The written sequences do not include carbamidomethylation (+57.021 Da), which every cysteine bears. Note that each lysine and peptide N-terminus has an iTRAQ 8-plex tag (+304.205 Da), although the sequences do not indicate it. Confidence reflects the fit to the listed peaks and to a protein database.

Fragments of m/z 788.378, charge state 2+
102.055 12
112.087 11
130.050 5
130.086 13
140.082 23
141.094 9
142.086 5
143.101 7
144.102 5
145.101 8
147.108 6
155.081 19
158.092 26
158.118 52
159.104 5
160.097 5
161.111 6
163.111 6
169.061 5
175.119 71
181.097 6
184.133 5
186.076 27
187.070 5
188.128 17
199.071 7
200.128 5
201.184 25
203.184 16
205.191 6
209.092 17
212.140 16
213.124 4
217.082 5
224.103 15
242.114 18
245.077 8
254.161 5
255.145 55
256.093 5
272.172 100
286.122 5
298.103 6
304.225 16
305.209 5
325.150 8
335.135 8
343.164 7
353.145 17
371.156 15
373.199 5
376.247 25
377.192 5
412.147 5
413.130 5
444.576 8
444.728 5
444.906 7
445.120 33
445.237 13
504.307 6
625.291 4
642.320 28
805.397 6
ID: AQGEDEPGSEPR
P(correct): 99%
Mods: only the fixed ones; Formula: C57[13C]7H102N19[15N]O26; Calculated monoisotopic mass: 1574.7479 Da; Bond coverage: 6 of 11; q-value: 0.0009
Peak identities: 102.055 E immonium | 112.087 R-NH3 immonium | 158.092 y1-NH3 | 175.119 y1 | 224.103 internal PGS-H2O | 242.114 internal PGS | 254.161 y2-H2O | 255.145 y2-NH3 | 272.172 y2 | 305.209 cleaved tag | 371.156 internal EPGS | 376.247 b1 | 504.307 b2 | 625.291 y6-NH3 | 642.320 y6 | 805.397 b5

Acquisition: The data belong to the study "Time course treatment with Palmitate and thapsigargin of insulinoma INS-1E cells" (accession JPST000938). Sample source (organism): Rattus rattus. Protein cleavage by trypsin. MS2 spectra: HCD, acquired on LTQ Orbitrap Velos.